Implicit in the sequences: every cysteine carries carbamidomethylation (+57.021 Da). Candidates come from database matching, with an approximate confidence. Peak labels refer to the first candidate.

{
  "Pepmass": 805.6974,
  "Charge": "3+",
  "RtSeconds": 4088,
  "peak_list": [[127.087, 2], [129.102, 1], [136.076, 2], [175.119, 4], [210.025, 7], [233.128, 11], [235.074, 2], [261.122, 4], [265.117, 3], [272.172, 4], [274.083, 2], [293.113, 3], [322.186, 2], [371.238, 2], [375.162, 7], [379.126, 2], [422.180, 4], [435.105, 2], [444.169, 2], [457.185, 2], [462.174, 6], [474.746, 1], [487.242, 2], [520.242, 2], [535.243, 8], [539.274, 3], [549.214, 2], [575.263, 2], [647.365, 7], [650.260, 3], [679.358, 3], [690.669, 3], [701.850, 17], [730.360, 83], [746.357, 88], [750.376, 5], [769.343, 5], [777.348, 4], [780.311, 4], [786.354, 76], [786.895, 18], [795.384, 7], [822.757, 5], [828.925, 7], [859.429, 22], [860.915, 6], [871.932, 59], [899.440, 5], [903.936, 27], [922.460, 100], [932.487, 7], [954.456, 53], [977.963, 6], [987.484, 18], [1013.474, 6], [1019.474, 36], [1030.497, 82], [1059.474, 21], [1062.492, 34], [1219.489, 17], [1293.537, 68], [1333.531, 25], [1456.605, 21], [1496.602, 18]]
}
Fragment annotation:
y1: 175.119
y2: 272.172
y3: 371.238
y7 2+: 474.746
y8 2+: 539.274
y11 2+: 701.850
y12 2+: 730.360
y13 2+: 786.895
y15 2+: 903.936
y16 2+: 954.456
y18 2+: 1062.492
b4: 379.126
y15-CH4SO 2+: 871.932
y16-CH4SO 2+: 922.460
y18-CH4SO 2+: 1030.497
b3-H2O: 274.083
b5-CH4SO: 444.169
imm Y: 136.076
Proposed sequence: GSM[Oxidation]SETSM[Oxidation]LGPVEEERYEVPR - 0.99
Mods: oxidation on M3 and oxidation on M8
Molecular formula: C99H159N27O39S2
Monoisotopic mass: 2414.0730 Da
Error: -1.1 ppm
Explained intensity: 47%
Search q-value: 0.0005

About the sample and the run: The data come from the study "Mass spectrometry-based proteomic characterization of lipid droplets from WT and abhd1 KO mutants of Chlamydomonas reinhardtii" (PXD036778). Sample origin: Chlamydomonas reinhardtii. Sample details: material: isolated lipid droplets; treatment: nitrogen starvation; genotype: abhd1-1 knockout. Digested with trypsin. The instrument used was Q Exactive HF.